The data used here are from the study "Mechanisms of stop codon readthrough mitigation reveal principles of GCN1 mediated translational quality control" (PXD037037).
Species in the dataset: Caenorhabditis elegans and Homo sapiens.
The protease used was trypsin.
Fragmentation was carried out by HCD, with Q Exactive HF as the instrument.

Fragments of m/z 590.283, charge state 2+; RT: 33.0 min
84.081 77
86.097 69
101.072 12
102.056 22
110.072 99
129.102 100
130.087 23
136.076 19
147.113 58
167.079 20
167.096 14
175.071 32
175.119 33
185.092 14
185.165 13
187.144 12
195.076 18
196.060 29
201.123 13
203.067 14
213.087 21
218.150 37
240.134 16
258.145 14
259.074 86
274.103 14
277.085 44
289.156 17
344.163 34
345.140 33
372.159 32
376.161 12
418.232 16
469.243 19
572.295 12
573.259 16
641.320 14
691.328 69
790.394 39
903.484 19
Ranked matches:
1) EM[Oxidation]IVGSEAEAK	99%
Chemical formula: C48H82N12O20S; Calculated monoisotopic mass: 1178.5489 Da; Explained intensity: 61%; Bonds covered: 6 of 10; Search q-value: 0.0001; Source protein: Mannosyl-oligosaccharide glucosidase (mogs-1, Q19426); Order not fixed by the main ion series: E1-M2, G5-E7, A8-E9
Ions assigned: immonium K-NH3 = 84.08 | immonium L/I = 86.10 | a1 = 102.06 | y1-H2O = 129.10 | y1-NH3 = 130.09 | y1 = 147.11 | y2-NH3 = 201.12 | b2-CH4SO = 213.09 | y2 = 218.15 | b2-H2O = 259.07 | internal-GSE = 274.10 | b2 = 277.09 | internal-GSEA = 345.14 | b3-H2O = 372.16 | y4 = 418.23 | y7 = 691.33 | y8 = 790.39 | y9 = 903.48